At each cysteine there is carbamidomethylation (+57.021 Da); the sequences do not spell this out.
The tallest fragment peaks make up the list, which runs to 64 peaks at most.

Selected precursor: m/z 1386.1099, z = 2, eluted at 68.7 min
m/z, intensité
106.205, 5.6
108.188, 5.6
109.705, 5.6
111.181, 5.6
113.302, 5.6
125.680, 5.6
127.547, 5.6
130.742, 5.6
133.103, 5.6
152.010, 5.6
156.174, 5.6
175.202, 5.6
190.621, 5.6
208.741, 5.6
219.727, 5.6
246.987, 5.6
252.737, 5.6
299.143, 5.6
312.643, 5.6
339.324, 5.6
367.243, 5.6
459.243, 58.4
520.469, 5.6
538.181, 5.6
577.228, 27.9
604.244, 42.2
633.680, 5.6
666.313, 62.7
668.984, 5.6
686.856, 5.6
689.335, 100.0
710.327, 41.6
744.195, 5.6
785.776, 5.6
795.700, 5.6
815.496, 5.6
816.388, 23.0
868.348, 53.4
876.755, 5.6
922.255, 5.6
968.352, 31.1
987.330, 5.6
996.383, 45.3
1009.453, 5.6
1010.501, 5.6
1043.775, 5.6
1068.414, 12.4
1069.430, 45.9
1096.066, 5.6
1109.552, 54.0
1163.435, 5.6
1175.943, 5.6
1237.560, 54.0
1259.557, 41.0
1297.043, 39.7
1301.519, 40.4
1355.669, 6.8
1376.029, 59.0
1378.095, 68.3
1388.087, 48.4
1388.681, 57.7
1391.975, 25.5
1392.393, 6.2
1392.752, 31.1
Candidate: M(ox)VEYEEAQAYADDNSLLFMETSAK 0.60 / something else 0.40
Measured neutral mass: 2770.205 Da
What each peak is:
ion	m/z
y6	666.313
y12	1355.669
b7	868.348
b8	996.383
b11	1301.519
y10-NH3	1109.552

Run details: Species of origin: Homo sapiens. Sample conditions: material: esophagogastric junction tissue. Proteins were proteolysed with trypsin. Instrument | autoflex.